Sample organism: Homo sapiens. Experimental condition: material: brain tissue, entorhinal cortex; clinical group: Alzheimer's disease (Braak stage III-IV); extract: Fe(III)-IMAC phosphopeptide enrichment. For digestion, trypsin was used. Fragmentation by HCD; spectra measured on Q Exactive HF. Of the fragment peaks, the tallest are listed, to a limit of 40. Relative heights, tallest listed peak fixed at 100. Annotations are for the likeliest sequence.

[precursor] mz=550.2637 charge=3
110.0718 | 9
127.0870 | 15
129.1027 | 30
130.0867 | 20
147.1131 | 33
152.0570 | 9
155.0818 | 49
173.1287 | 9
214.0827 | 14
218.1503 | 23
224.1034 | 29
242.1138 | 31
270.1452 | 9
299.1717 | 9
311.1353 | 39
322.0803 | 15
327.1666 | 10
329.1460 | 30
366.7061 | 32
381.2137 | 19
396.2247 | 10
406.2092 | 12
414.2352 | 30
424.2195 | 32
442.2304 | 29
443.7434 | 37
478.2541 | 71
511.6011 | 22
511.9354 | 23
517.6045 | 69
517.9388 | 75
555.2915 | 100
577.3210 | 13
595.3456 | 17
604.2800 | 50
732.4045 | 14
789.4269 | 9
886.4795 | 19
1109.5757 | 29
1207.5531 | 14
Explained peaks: 147.1131 -> y1 +K; 218.1503 -> y2 +A; 381.2137 -> y3 +Y; 595.3456 -> y5 +TI; 732.4045 -> y6 +H; 366.7061 -> y6 2+; 789.4269 -> y7 +G; 886.4795 -> y8 +P; 443.7434 -> y8 2+; 1207.5531 -> y11 +PGS[Phospho]; 604.2800 -> y11 2+; 155.0818 -> b2 +PG; 242.1138 -> b3 +S; 329.1460 -> b4 +S; 442.2304 -> b5 +I; 129.1027 -> y1-H2O; 130.0867 -> y1-NH3; 478.2541 -> y9-H3PO4 2+; 1109.5757 -> y11-H3PO4; 555.2915 -> y11-H3PO4 2+; 224.1034 -> b3-H2O; 311.1353 -> b4-H2O; 424.2195 -> b5-H2O; 127.0870 -> a2; 414.2352 -> a5; 517.6045 -> precursor-H3PO4 3+; 322.0803 -> int. PGS[Phospho]; 110.0718 -> immonium H; 517.9388 -> precursor-H3PO4 3+ isotope
Best hit: PGSSIPGS[Phospho]PGHTIYAK
Estimated probability: 99%
Mods: phosphorylation on S8
Formula: C70H110N19O25P
Calculated monoisotopic mass: 1647.7658 Da
Share of listed intensity explained: 87%
Bond coverage: 11 of 15
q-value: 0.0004
Taxon: Homo sapiens
Neutral mass: 1647.769 Da